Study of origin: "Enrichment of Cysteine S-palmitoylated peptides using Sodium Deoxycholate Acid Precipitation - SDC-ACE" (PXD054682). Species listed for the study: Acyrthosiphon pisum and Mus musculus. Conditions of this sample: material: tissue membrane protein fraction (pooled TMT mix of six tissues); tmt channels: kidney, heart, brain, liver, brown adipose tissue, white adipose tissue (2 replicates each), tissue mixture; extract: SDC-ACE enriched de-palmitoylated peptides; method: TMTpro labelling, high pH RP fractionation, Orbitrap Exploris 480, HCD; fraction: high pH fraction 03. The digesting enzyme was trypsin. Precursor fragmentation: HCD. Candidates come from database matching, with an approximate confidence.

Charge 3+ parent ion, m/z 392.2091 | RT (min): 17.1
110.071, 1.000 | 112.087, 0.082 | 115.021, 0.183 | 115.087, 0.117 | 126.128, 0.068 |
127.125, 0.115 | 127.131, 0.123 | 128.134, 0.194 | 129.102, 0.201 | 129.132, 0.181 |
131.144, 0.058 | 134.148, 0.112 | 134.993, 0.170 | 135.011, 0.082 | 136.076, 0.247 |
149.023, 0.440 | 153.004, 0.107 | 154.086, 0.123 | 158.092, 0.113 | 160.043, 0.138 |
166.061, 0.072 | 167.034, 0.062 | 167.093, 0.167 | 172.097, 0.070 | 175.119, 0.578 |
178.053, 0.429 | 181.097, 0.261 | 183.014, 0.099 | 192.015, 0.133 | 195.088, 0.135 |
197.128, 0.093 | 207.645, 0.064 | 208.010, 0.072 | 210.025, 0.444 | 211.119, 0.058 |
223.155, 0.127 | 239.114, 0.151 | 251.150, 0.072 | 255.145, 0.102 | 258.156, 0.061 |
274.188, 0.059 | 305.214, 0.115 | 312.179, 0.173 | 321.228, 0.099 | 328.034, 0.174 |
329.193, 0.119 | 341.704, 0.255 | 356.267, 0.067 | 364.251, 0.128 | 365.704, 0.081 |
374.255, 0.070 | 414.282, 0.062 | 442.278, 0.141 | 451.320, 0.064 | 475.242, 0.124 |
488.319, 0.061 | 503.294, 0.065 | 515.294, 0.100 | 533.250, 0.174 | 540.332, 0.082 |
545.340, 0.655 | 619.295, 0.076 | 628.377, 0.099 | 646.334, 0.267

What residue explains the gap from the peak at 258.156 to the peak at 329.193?
For a gap of 71.037, the match is alanine (A), with residue mass 71.037.

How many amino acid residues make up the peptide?
Residues: 10.

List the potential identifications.
TRAINGSYHR
Confidence in the match: high

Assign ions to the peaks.
110.071 [immonium H], 112.087 [immonium R-NH3], 136.076 [immonium Y], 158.092 [y1-NH3], 175.119 [y1], 258.156 [b2], 312.179 [y2], 329.193 [b3], 414.282 [a4], 442.278 [b4], 475.242 [y3], 619.295 [y5]

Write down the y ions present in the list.
y1, y2, y3 and y5.

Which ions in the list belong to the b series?
b2, b3 and b4.

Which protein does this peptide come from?
LETM1 domain-containing protein 1 (Letmd1, Q924L1, Mus musculus), residues 64 to 73.

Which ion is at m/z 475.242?
Ion: y3. m/z: 475.242. Corresponds to the last 3 residues (YHR), charge 1+.